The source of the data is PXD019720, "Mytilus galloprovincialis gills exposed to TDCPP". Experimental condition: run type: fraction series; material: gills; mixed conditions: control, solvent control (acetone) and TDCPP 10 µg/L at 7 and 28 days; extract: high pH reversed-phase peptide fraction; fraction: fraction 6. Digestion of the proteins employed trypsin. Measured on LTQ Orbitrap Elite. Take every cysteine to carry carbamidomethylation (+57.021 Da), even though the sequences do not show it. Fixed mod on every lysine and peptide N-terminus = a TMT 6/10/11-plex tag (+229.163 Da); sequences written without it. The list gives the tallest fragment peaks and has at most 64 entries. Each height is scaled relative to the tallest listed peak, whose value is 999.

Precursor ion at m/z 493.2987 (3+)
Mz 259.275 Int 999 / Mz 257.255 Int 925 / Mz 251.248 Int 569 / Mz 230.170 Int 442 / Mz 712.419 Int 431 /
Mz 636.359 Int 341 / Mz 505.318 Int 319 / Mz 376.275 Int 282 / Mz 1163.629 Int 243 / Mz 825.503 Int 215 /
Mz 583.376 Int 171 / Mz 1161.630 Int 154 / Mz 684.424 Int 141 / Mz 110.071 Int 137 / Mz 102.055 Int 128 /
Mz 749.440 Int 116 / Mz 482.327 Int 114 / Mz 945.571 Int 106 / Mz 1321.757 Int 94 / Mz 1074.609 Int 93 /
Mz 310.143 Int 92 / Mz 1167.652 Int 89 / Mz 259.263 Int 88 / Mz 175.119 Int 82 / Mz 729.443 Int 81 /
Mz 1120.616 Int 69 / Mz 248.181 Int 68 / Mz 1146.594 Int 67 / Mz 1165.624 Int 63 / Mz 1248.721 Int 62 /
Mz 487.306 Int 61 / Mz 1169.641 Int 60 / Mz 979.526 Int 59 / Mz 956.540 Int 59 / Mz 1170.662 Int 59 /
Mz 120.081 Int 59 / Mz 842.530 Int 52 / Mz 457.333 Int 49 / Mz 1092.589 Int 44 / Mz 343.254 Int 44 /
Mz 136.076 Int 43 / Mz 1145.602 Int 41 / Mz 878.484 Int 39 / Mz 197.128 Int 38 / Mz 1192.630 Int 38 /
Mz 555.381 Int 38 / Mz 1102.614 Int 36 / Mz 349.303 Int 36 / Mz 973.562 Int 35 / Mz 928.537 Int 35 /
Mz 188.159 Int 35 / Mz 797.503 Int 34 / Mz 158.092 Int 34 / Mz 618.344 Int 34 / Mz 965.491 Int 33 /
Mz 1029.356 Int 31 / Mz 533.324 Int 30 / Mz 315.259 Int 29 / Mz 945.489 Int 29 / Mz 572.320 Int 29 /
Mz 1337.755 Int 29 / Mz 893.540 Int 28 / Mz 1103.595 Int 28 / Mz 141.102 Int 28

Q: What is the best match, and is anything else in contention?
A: LRTELMEK
Confidence: 99%

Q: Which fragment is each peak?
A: 376.28 (y1); 505.32 (y2); 636.36 (y3); 749.44 (y4); 878.48 (y5); 979.53 (y6); 343.25 (b1); 729.44 (b4); 842.53 (b5); 973.56 (b6); 1102.61 (b7); 487.31 (y2-H2O); 618.34 (y3-H2O); 482.33 (b2-NH3); 583.38 (b3-NH3); 712.42 (b4-NH3); 825.50 (b5-NH3); 956.54 (b6-NH3); 315.26 (a1); 945.57 (a6); 102.06 (Imm-E); 230.17 (cleaved tag)

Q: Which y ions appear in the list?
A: y1, y2, y3, y4, y5 and y6.

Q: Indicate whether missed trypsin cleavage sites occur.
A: 1, on the C-terminal side of R2.

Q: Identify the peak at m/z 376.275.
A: m/z 376.275 is identified as y1, representing the last residue (K), charge 1+.